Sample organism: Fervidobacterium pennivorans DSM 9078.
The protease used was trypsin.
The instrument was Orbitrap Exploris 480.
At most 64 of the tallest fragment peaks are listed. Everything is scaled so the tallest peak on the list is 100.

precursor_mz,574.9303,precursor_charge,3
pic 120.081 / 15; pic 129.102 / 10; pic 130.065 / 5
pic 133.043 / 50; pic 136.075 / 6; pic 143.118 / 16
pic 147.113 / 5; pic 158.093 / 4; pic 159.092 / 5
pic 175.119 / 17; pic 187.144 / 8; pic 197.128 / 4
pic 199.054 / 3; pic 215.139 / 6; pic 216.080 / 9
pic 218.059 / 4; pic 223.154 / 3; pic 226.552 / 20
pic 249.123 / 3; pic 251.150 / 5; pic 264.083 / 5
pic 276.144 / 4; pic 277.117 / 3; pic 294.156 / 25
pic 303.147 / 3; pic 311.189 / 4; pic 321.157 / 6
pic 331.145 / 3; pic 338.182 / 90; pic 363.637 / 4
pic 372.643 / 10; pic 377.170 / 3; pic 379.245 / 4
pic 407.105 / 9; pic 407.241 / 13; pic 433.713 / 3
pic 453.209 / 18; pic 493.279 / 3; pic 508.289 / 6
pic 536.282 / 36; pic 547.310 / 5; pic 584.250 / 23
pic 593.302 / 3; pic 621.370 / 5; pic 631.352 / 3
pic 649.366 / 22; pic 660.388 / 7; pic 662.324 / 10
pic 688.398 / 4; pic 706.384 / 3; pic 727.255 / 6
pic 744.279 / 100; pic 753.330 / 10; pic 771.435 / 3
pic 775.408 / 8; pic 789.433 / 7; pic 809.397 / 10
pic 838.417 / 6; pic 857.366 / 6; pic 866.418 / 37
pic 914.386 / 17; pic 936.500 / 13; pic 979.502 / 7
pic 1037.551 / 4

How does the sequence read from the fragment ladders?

Precursor m/z 574.9303, charge 3+, neutral mass 1721.769 Da.

y series read C-terminus first; origin at water plus a proton (19.018):
y1 175.119: +156.101 = R
y2 338.182: +163.063 = Y
y3 453.209: +115.027 = D
y4 584.250: +131.041 = M
y5 744.279: +160.029 = C(+57.02)
y6 857.366: +113.087 = L/I
y7 914.386: +57.020 = G
Delta mass, final y ion to intact peptide (MH+): 808.39 = a stretch that the mass alone does not identify

The b series is read from the N-terminus and starts from a proton (1.007):
b(n) 294.156: +293.149 = possibly H + R (order not shown)
b(n) 407.241: +113.085 = L/I
b(n) 536.282: +129.041 = E
b(n) 649.366: +113.084 = L/I
b(n) 809.397: +160.031 = C(+57.02)
b(n) 866.418: +57.021 = G
b(n) 979.502: +113.084 = L/I

That gives {293.149}LELC[+57.0215]GLC[+57.0215]MDYR; these steps do not settle the rest. Mass does not tell L from I, so L stands for either.

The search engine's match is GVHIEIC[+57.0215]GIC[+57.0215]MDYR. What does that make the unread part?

293.149: GVH, 293.149 by calculation
Peptide mass: 1721.769 Da (calculated).

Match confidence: 0.99
Annotation:
a(2): 129.10
imm. C(cam): 133.04
imm. Y: 136.08
y(1)-NH3: 158.09
y(1): 175.12
internal C[+57.0215]G: 218.06
internal HI-CO: 223.15
internal HI: 251.15
b(3)-H2O: 276.14
b(3): 294.16
y(2)-NH3: 321.16
internal IC[+57.0215]G: 331.15
y(2): 338.18
y(5)-H2O²⁺: 363.64
y(5)²⁺: 372.64
a(4): 379.25
internal C[+57.0215]MD: 407.11
b(4): 407.24
b(8)²⁺: 433.71
y(3): 453.21
internal HIEI: 493.28
a(5): 508.29
b(5): 536.28
y(4): 584.25
a(6): 621.37
b(6)-H2O: 631.35
b(6): 649.37
y(5)-NH3: 727.26
y(5): 744.28
b(7): 809.40
a(8): 838.42
y(6): 857.37
b(8): 866.42
y(7): 914.39
b(9): 979.50